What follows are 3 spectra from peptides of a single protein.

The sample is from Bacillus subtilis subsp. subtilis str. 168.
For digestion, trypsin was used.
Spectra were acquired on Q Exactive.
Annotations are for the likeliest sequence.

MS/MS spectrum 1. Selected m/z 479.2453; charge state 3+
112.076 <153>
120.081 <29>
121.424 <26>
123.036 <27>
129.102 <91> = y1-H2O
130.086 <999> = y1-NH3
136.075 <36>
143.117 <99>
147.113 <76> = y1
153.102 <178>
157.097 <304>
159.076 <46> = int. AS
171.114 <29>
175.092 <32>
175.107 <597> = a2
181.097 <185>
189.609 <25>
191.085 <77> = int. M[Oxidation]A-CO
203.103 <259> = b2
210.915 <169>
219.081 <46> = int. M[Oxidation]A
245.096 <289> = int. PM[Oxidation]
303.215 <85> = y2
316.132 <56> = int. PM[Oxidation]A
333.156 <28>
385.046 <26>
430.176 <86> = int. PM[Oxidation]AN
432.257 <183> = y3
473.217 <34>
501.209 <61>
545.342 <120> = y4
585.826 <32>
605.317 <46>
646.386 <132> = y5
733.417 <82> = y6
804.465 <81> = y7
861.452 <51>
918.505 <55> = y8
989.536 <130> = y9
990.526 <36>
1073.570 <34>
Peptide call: TTPM[Oxidation]ANASTIERK (99%)

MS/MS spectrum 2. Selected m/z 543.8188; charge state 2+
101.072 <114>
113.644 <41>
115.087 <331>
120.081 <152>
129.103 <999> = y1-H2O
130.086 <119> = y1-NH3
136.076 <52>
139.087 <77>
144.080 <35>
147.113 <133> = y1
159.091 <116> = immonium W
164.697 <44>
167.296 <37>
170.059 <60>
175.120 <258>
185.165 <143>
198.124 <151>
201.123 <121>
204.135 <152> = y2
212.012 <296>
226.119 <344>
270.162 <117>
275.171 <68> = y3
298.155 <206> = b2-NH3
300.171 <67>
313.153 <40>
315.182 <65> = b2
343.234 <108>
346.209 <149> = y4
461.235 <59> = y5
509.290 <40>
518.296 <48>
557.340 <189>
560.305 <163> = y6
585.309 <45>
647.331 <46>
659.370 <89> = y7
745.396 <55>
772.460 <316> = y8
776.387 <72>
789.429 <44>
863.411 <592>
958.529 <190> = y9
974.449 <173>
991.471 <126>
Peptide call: KWLVVDAAGK (99%)

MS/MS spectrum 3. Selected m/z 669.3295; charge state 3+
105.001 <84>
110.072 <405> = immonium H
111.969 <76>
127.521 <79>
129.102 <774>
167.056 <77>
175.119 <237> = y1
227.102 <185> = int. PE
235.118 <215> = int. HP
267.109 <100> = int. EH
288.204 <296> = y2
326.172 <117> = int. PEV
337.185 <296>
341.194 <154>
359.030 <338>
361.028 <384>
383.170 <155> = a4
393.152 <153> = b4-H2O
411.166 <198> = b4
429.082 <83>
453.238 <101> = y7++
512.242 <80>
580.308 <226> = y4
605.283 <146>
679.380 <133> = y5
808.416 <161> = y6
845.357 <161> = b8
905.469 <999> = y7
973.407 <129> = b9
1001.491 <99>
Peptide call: GSEHPHEAQKPEVYELR (99%)

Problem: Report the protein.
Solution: Large ribosomal subunit protein uL13 (rplM, P70974).

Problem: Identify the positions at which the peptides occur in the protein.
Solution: TTPMANASTIERK (3-15), KWLVVDAAGK (15-24), GSEHPHEAQKPEVYELR (128-144).

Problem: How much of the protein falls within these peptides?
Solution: Coverage 27% (39/145 residues).